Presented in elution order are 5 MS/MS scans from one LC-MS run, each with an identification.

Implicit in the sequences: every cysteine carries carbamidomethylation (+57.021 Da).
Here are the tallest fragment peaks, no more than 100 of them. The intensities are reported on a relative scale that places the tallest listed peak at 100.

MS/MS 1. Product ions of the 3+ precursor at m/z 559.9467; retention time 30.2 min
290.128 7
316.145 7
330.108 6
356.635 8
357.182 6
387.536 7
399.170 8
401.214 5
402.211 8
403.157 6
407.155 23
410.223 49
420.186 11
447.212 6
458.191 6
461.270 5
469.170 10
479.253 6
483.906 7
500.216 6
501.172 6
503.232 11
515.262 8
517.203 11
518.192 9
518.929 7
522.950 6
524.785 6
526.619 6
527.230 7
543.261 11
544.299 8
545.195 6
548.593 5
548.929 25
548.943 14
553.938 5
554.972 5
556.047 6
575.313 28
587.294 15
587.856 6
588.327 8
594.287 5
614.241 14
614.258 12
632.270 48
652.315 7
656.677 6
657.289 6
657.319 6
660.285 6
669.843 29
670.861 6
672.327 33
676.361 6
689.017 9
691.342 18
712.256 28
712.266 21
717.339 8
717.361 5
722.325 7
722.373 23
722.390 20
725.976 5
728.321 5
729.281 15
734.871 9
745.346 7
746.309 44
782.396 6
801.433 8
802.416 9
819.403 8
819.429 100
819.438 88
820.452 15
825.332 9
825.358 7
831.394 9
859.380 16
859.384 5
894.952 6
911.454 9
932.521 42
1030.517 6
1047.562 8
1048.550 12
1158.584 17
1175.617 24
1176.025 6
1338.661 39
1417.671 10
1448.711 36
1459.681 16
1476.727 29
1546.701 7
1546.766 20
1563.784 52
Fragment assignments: 461.27 (y4), 575.31 (y5), 722.39 (y6), 819.44 (y7), 410.22 (y7(2+)), 932.52 (y8), 1047.56 (y9), 1175.62 (y10), 1338.66 (y11), 669.84 (y11(2+)), 1563.78 (y13), 782.40 (y13(2+)), 503.23 (b4), 746.31 (b6), 859.38 (b7), 316.15 (y3-NH3), 801.43 (y7-H2O), 802.42 (y7-NH3), 401.21 (y7-H2O(2+)), 1030.52 (y9-NH3), 515.26 (y9-H2O(2+)), 1158.58 (y10-NH3), 1448.71 (y12-H2O), 1546.77 (y13-NH3), 614.26 (b5-NH3), 729.28 (b6-NH3), 553.94 (precursor-H2O(3+)), 407.16 (YQD internal), 420.19 (QYQ internal), 632.27 (PQYQD internal)
Top candidate: NPQYQDLPFNKGEK (near certain)
Theoretical neutral mass: 1676.8158 Da | Backbone bonds with an ion: 9 of 13 | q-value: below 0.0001 | Taxon: Chryseobacterium nematophagum

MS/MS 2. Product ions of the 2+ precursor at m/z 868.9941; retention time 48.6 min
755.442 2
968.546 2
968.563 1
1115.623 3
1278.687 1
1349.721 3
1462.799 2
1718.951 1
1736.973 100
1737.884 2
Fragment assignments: 755.44 (b7), 968.55 (b9), 1115.62 (b10), 1278.69 (b11), 1349.72 (b12), 1462.80 (b13), 1736.97 (precursor)
Top candidate: LRVSAIDNVFYAIQK (very likely)
Theoretical neutral mass: 1735.9621 Da | Backbone bonds with an ion: 6 of 14 | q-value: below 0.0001

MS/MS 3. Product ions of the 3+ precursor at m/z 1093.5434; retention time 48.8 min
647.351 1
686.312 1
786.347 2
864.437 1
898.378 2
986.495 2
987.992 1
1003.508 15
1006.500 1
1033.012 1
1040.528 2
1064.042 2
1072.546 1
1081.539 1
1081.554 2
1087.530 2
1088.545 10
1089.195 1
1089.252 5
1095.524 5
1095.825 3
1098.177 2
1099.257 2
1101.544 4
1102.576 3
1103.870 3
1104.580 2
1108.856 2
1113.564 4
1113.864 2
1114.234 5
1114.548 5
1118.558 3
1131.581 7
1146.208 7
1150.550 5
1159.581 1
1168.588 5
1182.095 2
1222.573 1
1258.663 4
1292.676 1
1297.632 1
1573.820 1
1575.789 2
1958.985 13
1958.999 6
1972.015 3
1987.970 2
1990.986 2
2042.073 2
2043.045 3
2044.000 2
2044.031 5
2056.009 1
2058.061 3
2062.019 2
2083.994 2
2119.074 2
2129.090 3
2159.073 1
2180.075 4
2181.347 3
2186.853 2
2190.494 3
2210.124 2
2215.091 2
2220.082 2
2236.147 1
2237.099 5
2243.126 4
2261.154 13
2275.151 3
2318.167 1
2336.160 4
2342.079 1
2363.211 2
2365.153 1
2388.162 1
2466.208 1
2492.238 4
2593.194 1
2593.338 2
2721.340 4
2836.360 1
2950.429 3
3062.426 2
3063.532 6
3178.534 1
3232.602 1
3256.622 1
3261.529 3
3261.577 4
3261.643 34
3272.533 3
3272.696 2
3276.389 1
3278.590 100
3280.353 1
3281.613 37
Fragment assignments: 1958.99 (y18), 2058.06 (y19), 2129.09 (y20), 2363.21 (y22), 1182.10 (y22(2+)), 2492.24 (y23), 2721.34 (y25), 2836.36 (y26), 2950.43 (y27), 3063.53 (y28), 686.31 (b6), 1087.53 (precursor-H2O(3+)), 3278.59 (precursor)
Top candidate: TNINDQTESFAVPAECNLSQLATDEVKGVK (very likely)
Theoretical neutral mass: 3277.5773 Da | Backbone bonds with an ion: 10 of 29 | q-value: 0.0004 | Taxon: Chryseobacterium nematophagum

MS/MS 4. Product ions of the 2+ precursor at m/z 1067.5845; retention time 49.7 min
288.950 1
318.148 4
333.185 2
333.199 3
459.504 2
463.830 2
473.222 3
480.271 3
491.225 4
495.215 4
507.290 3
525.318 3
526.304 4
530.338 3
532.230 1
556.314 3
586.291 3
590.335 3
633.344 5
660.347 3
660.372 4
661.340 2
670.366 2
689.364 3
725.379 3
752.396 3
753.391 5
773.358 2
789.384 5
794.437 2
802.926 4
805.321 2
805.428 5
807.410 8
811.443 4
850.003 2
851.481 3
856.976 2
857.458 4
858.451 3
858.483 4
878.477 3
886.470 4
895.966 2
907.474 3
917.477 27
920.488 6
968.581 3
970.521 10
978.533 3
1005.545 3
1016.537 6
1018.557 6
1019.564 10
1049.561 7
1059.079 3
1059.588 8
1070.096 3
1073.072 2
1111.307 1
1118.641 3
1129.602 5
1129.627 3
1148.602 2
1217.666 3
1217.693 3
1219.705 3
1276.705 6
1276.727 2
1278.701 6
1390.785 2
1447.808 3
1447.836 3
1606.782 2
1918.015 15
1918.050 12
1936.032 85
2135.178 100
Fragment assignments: 590.34 (y4), 917.48 (y7), 1016.54 (y8), 1129.63 (y9), 1276.71 (y10), 805.43 (y13(2+)), 1936.03 (y17), 858.48 (b9), 1005.55 (b10), 1118.64 (b11), 1217.69 (b12), 556.31 (y9-H2O(2+)), 1918.02 (y17-H2O), 507.29 (b6-H2O), 670.37 (b7-H2O), 1059.08 (precursor-NH3(2+))
Top candidate: VVPAGTYGLFIVPTEKEWK (very likely)
Theoretical neutral mass: 2133.1510 Da | Backbone bonds with an ion: 7 of 18 | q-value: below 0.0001

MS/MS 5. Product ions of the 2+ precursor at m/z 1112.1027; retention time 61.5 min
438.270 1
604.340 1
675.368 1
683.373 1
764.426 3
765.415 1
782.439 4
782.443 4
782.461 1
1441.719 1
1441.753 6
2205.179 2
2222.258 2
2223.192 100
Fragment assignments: 675.37 (y6), 1441.75 (y13), 438.27 (b4), 683.37 (b7), 782.44 (b8), 764.43 (b8-H2O), 765.42 (b8-NH3), 2223.19 (precursor)
Top candidate: LPNISASVPQLDEAIAELQSK (very likely)
Theoretical neutral mass: 2222.1794 Da | Backbone bonds with an ion: 4 of 20 | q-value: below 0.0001

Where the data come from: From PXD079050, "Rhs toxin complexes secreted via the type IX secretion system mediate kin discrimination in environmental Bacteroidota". The analysed material came from Chryseobacterium nematophagum. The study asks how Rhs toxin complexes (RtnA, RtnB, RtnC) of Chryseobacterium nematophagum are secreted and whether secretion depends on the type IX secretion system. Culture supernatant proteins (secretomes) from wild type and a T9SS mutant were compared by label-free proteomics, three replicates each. Sample conditions: material: culture supernatant (secreted proteins); genotype: wild type; time: overnight culture; extract: TCA precipitation. Proteins were subjected to digestion with trypsin. Which instrument? timsTOF HT.